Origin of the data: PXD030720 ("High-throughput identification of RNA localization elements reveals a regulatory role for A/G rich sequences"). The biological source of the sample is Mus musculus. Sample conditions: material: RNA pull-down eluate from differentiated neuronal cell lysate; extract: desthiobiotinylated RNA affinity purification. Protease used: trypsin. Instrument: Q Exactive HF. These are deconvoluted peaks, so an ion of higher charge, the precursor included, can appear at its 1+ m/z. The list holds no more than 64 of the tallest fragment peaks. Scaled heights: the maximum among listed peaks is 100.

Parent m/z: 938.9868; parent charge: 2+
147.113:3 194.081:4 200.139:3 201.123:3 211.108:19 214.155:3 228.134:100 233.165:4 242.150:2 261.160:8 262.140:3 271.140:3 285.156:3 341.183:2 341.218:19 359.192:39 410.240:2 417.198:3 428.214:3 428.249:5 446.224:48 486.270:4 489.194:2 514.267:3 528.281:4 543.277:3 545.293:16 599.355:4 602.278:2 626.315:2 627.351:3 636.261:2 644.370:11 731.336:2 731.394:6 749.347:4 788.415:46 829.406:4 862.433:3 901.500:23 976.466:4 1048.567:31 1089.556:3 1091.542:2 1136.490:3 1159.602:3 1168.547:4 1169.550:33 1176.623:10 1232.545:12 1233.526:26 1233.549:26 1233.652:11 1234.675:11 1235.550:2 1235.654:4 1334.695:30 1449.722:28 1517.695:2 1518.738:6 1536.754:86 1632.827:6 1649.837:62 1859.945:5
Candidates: {"VQISDTGQFLGSVVSPDK": 0.99}
PTMs: none
Molecular formula: C82H133N21O29
Theoretical neutral mass: 1875.9578 Da
Precursor error: +0.7 ppm
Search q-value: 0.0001
Neutral mass: 1875.959 Da
Residues whose order the peaks leave open: V1-Q2, S12-V13
Assignments:
ion	m/z
y1	147.11
y2	262.14
y3	359.19
y4	446.22
y5	545.29
y7	731.39
y8	788.42
y9	901.50
y10	1048.57
y11	1176.62
y12	1233.65
y13	1334.70
y14	1449.72
y15	1536.75
y16	1649.84
b2	228.13
b3	341.22
b4	428.25
b5	543.28
b8	829.41
b9	976.47
b10	1089.56
y3-H2O	341.18
y4-H2O	428.21
y11-NH3	1159.60
y15-H2O	1518.74
b2-NH3	211.11
b4-H2O	410.24
b6-H2O	626.32
a2	200.14
int(IS)	201.12
int(QI-CO)	214.16
int(FL-CO)	233.17
int(QI)	242.15
int(FL)	261.16
int(ISDT)	417.20